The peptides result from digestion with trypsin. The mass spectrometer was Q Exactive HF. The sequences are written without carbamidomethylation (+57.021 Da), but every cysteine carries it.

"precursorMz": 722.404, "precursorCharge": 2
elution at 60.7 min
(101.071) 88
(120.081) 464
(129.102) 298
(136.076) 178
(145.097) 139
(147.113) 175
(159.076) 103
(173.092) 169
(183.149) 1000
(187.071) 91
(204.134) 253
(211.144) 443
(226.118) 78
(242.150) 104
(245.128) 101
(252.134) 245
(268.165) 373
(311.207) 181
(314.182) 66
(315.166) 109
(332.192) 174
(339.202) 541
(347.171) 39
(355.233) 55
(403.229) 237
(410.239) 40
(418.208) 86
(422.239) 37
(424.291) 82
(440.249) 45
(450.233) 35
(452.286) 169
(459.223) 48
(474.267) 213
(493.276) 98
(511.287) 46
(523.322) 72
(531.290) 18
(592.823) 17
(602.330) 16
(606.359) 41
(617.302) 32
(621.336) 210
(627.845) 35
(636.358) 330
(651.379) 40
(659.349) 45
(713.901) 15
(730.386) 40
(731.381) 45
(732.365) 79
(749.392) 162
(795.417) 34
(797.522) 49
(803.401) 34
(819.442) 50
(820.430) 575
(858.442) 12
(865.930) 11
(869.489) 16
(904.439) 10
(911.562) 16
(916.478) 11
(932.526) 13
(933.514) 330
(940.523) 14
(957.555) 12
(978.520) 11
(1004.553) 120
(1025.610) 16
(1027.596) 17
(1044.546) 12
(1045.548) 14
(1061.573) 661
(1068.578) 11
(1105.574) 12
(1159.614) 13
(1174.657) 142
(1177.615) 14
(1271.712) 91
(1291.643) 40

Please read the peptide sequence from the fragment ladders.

With m/z 722.404 and charge 2+, the precursor has a neutral mass of 1442.793 Da.

In the y series, reading runs from the C-terminus and begins at water plus a proton (19.018):
y1 147.113: +128.095 = K
y2 204.134: +57.021 = G
y3 332.192: +128.058 = Q
y4 403.229: +71.037 = A
y5 474.267: +71.038 = A
y6 621.336: +147.069 = F
y7 749.392: +128.056 = Q
y8 820.430: +71.038 = A
y9 933.514: +113.084 = L/I
y10 1004.553: +71.039 = A
y11 1061.573: +57.020 = G
y12 1174.657: +113.084 = L/I
y13 1271.712: +97.055 = P
Final y -> MH+: 172.09 = possibly A + T

Beginning at a proton (1.007), read the b ions from the N-terminus:
b2 173.092: +172.085 = possibly A + T
b(n) 440.249: +267.157 = residues not identified by this step
b(n) 511.287: +71.038 = A

Combined: <gap 172.085>PLGALAQFAAQGK. These steps give only the mass of each gap. Mass does not tell L from I, so L stands for either.

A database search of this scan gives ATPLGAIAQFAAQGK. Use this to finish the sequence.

Gap 172.085 -> AT (172.085)
Total: 1442.788 Da calculated, 1442.793 Da from the precursor.

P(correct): 0.99
Assignments:
- 101.071: imm(Q)
- 120.081: imm(F)
- 129.102: y1-18
- 145.097: a2
- 147.113: y1
- 173.092: b2
- 183.149: int(PL-28)
- 204.134: y2
- 211.144: int(PL)
- 242.150: a3
- 252.134: b3-18
- 268.165: int(PLG)
- 314.182: y3-18
- 315.166: y3-17
- 332.192: y3
- 339.202: int(PLGA)
- 347.171: int(AQF)
- 355.233: int(LGAI)
- 403.229: y4
- 418.208: int(AQFA)
- 422.239: b5-18
- 440.249: b5
- 452.286: int(PLGAI)
- 474.267: y5
- 493.276: b6-18
- 511.287: b6
- 523.322: int(PLGAIA)
- 531.290: y11^2+
- 606.359: b7-18
- 621.336: y6
- 627.845: y13-17^2+
- 636.358: y13^2+
- 732.365: y7-17
- 749.392: y7
- 803.401: y8-17
- 820.430: y8
- 933.514: y9
- 1004.553: y10
- 1044.546: y11-17
- 1045.548: y11-17 13C
- 1061.573: y11
- 1174.657: y12
- 1271.712: y13